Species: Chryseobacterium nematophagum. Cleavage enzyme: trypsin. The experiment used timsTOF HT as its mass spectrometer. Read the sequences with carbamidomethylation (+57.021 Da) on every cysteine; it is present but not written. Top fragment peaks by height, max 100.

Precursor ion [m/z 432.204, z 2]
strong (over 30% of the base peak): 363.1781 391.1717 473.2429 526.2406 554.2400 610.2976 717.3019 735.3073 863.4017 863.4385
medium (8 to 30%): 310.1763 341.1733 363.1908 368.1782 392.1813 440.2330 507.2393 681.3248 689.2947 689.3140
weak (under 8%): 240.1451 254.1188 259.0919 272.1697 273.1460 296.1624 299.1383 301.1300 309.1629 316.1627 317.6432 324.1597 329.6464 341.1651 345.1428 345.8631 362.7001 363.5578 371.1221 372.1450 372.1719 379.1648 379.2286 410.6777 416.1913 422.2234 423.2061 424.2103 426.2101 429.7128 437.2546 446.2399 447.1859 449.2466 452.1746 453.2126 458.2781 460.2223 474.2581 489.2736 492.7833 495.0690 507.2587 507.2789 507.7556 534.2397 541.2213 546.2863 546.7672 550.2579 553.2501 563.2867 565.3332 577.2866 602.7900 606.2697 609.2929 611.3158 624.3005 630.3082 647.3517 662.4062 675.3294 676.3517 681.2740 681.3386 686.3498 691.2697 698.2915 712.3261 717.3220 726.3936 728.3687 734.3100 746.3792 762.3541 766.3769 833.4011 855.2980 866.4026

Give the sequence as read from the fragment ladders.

Precursor m/z = 432.204, charge = 2+, neutral mass = 862.393 Da.

Reading from the C-terminal end, the y series starts at water plus a proton (19.018):
y2 310.1763: +291.1585 = possibly K + Y
y3 473.2429: +163.0666 = Y
y4 610.2976: +137.0547 = H
y5 681.3386: +71.0410 = A
From the end of the y ladder to the whole peptide (MH+): 182.06 = a gap, left open

The b series is read from the N-terminus and starts from a proton (1.007):
b? 391.1717: +390.1644 = a gap, left open
b? 554.2400: +163.0683 = Y
b? 717.3019: +163.0619 = Y
How far from the last b ion to MH+ minus water? 128.09 = K

The steps fix (182.06 Da)AHYYK, where a mass stands for residues that they leave open.

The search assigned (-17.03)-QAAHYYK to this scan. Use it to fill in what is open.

182.06: (-17.03)-QA, 182.069 by calculation
Total: 862.397 Da calculated, 862.393 Da from the precursor.

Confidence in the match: highly likely
Fragment annotation: y2 at 310.1763 | y5++ at 341.1733 | a4 at 363.1781 | y6-NH3++ at 368.1782 | b4 at 391.1717 | precursor-H2O++ at 423.2061 | y3 at 473.2429 | a5 at 526.2406 | b5 at 554.2400 | y4 at 610.2976 | y5 at 681.3386 | b6 at 717.3019